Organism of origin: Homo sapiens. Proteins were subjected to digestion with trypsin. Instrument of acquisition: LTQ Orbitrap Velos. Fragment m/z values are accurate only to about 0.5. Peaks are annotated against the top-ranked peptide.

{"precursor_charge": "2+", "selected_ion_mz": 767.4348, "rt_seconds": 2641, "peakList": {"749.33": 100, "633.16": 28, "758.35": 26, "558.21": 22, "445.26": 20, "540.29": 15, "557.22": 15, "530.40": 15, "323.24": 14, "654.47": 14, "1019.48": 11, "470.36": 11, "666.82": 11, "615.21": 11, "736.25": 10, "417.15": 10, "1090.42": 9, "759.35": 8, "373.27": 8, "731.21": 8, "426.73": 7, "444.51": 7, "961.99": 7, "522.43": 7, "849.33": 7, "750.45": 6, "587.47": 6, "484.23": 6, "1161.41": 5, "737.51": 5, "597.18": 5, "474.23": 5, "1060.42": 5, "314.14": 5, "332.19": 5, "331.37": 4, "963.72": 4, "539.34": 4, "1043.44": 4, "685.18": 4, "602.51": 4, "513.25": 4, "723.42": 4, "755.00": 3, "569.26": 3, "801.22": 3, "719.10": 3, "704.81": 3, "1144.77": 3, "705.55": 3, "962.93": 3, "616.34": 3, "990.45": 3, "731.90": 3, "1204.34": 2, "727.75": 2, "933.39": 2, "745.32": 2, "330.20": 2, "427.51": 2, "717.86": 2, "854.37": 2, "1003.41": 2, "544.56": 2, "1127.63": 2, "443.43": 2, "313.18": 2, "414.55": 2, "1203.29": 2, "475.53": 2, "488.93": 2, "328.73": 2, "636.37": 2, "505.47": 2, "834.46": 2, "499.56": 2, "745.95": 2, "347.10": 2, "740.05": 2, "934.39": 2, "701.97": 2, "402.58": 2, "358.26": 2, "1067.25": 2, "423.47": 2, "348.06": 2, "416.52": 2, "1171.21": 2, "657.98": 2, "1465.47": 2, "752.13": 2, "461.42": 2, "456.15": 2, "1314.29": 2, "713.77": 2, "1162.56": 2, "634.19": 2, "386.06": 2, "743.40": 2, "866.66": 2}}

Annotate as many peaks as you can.
y3+ +PEK = 373.27, y4+ +T = 474.23, y6+ +YV = 736.25, y7+ +I = 849.33, y9+ +KL = 1090.42, y10++ +L = 602.51, y11++ +E = 666.82, b9+ = 1060.42, b3-H2O+ = 313.18, b3-NH3+ = 314.14, b9-NH3+ = 1043.44, prec-H2O++ = 758.35

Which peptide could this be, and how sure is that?
NSELKLIYVTPEK, fairly high

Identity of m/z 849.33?
That peak, m/z 849.33, is y7+: the last 7 residues (IYVTPEK), charge 1+.